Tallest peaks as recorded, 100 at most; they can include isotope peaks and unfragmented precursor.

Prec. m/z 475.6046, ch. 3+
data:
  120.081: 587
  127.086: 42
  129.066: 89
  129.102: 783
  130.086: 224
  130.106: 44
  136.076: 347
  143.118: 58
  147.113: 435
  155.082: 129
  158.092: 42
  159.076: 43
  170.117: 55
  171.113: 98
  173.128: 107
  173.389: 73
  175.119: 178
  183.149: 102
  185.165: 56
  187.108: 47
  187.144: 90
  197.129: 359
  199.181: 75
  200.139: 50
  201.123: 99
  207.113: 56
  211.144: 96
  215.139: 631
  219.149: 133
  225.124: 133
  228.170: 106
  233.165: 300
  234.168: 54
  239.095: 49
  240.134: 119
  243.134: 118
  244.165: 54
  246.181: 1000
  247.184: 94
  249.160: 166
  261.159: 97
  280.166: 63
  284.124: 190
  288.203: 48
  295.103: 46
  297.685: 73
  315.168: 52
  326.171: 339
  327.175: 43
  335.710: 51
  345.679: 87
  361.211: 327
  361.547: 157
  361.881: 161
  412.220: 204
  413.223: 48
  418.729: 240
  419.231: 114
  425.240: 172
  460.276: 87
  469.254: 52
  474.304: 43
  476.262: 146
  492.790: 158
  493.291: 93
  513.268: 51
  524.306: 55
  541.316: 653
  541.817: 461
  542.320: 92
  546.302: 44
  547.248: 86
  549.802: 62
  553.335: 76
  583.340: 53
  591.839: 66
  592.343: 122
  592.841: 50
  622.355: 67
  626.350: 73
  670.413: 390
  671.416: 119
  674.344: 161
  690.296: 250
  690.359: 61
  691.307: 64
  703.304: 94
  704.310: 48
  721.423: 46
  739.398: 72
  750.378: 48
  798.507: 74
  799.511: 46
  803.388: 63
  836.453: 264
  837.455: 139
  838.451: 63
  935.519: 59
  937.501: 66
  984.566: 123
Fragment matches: 147.113 [y1] | 246.181 [y2] | 361.211 [y3] | 460.276 [y4] | 670.413 [y6] | 335.710 [y6++] | 798.507 [y7] | 984.566 [y9] | 492.790 [y9++] | 541.316 [y10++] | 591.839 [y11++] | 243.134 [b2] | 129.102 [y1-H2O] | 130.086 [y1-NH3] | 228.170 [y2-H2O] | 225.124 [b2-H2O] | 326.171 [b3-H2O] | 215.139 [a2] | 284.124 [PGE internal] | 315.168 [GEK internal] | 412.220 [PGEK internal] | 425.240 [PIVD internal] | 524.306 [PIVDV internal] | 622.355 [PGEKPI internal] | 130.106 [y1-H2O isotope] | 247.184 [y2 isotope] | 327.175 [b3-H2O isotope] | 413.223 [PGEK internal isotope] | 493.291 [y9++ isotope] | 541.817 [y10++ isotope] | 542.320 [y10++ 2nd isotope] | 671.416 [y6 isotope] | 799.511 [y7 isotope]
Rank 1: EITPGEKPIVDVK, probability 0.99
Modified residues: none; Monoisotopic mass: 1423.7922 Da; Explained intensity: 51%; Bonds covered: 9 of 12; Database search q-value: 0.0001; Precursor neutral mass: 1423.792 Da

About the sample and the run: Label-free metaproteomics of stool microbes from healthy volunteers and ulcerative colitis patients, run in parallel with 16S rRNA sequencing, to find proteins differing between the groups. A subset of samples was also enriched with a biotinylated fluorophosphonate probe to profile active serine hydrolases. Sample conditions: organism: human gut microbiota; material: fecal microbes (stool). The digest was prepared with trypsin. The fragmentation method was HCD, and the measurements were made on Orbitrap Fusion.